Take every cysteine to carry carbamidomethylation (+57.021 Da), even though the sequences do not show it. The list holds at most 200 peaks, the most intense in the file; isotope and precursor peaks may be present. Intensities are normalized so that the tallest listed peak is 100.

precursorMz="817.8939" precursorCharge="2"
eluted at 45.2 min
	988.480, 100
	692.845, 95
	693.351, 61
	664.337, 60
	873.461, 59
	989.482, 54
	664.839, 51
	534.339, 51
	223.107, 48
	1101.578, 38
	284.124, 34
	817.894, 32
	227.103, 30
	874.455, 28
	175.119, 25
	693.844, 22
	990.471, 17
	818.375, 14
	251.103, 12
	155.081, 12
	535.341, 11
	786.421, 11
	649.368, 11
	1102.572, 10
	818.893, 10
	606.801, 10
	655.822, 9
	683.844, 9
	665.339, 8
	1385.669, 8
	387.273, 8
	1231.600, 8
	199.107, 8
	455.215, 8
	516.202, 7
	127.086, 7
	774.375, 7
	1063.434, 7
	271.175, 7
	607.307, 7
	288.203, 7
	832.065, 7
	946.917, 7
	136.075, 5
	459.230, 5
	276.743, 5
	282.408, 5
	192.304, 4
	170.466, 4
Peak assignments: 988.480: y(8), 692.845: y(12)²⁺, 693.351: y(12)²⁺ M+1, 664.337: y(11)²⁺, 873.461: y(7), 989.482: y(8) M+1, 664.839: y(11)²⁺ M+1, 534.339: y(4), 223.107: a(2), 1101.578: y(9), 284.124: int(GPE), 817.894: precursor²⁺, 227.103: int(PE), 175.119: y(1), 251.103: b(2), 155.081: int(GP), 535.341: y(4) M+1, 786.421: y(6), 649.368: y(5), 1102.572: y(9) M+1, 606.801: y(10)-H2O²⁺, 655.822: y(11)-NH3²⁺, 683.844: y(12)-H2O²⁺, 665.339: y(11)²⁺ M+2, 387.273: y(3), 199.107: int(PE-CO), 455.215: int(PEID), 516.202: b(5)-H2O, 127.086: int(GP-CO), 774.375: y(13)²⁺, 271.175: y(2)-NH3, 607.307: y(10)-H2O²⁺ M+1, 288.203: y(2), 136.075: imm Y
Sequence: SYGPEIDSHDFVLR
Probability: 99%
Modified residues: none | Chemical formula: C73H107N19O24 | Monoisotopic mass: 1633.7736 Da | Backbone bonds with an ion: 12 of 13 | From protein: CMP-N-acetylneuraminate-beta-galactosamide-alpha-2,3-sialyltransferase 1 (ST3GAL1, Q11201) | Position in protein: 155-168 | Neutral mass: 1633.773 Da | Stretches of unproven order: P4-E5

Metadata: Sample from Homo sapiens. These are HCD spectra.